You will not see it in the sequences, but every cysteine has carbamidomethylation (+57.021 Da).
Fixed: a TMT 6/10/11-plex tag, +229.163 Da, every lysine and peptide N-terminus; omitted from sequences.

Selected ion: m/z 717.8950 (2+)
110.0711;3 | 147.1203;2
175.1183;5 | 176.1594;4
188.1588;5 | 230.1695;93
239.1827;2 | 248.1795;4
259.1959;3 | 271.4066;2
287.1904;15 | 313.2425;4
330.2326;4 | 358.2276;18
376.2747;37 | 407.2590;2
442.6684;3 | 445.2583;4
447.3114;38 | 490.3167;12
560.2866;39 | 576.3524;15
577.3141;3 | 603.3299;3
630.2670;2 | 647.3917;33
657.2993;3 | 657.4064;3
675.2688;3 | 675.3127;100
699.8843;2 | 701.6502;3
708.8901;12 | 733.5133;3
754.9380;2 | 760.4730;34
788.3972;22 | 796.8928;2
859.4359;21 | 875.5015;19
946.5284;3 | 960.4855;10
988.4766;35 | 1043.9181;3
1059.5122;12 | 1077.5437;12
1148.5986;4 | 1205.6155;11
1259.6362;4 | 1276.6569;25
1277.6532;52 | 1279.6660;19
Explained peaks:
b5	675.3127
whole tag	230.1695
b4	560.2866
y2	447.3114
y1	376.2747
b8	988.4766
y5	760.4730
y4	647.3917
b6	788.3972
b7	859.4359
y6	875.5015
b2	358.2276
b1	287.1904
y3	576.3524
b9	1059.5122
prec-H2O^2	708.8901
a8	960.4855
a2	330.2326
y9	1148.5986
b3	445.2583
b5-H2O	657.2993
a1	259.1959
Proposed sequence: GASDDIAEAK (prob. 99%)
PTMs: only the fixed ones | Molecular formula: C55[13C]8H105N13[15N]2O22 | Monoisotopic mass: 1433.7768 Da | Precursor error: -0.9 ppm | Bonds covered: 9 of 9 | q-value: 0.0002 | Protein: Inositol hexakisphosphate and diphosphoinositol-pentakisphosphate kinase (CHLRE_03g185500v5, A0A2K3DY21) | Organism: Chlamydomonas reinhardtii | Observed mass: 1433.775 Da | Residues whose order the peaks leave open: none

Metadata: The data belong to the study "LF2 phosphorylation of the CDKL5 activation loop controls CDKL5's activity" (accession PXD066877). Derived from Chlamydomonas reinhardtii. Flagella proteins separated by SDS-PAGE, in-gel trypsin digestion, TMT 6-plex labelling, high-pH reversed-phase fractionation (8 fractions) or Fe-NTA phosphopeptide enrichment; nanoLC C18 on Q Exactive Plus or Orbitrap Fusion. Sample conditions: method: TMT 6-plex, Q Exactive Plus. Proteins were subjected to digestion with trypsin. The data were collected using HCD fragmentation.